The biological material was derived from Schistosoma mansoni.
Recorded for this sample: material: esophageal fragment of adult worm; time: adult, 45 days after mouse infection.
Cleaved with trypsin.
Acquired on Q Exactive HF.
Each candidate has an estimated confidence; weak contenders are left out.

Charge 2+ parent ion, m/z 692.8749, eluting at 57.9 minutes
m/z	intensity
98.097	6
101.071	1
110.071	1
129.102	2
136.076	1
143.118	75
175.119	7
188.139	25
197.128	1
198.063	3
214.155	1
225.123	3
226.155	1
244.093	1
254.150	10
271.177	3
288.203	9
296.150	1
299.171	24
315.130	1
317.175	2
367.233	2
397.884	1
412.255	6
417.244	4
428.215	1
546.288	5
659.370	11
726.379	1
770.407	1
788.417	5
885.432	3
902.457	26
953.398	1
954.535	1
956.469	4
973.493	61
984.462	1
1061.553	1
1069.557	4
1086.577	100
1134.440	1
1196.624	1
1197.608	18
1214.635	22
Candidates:
1) [Carbamidomethyl]-LQLANEIEEIR [0.85]
Modified residues: carbamidomethylation on the N-terminus; Chemical formula: C59H101N17O21; Monoisotopic mass: 1383.7358 Da; Cleavages seen: 10 of 10; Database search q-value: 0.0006; Order taken from the database: none
Ions assigned: y(9) (1086.577) | a(1) (143.118) | y(8) (973.493) | y(7) (902.457) | b(2) (299.171) | y(10) (1214.635) | y(10)-NH3 (1197.608) | y(5) (659.370) | y(2) (288.203) | y(1) (175.119) | b(3) (412.255) | y(6) (788.417) | y(4) (546.288) | y(3) (417.244) | y(8)-NH3 (956.469) | y(9)-NH3 (1069.557) | a(2) (271.177) | y(7)-NH3 (885.432) | int(LANE) (428.215) | y(6)-H2O (770.407) | y(10)-H2O (1196.624) | int(ANE) (315.130) | int(NE) (244.093) | b(6) (726.379) | imm Q (101.071)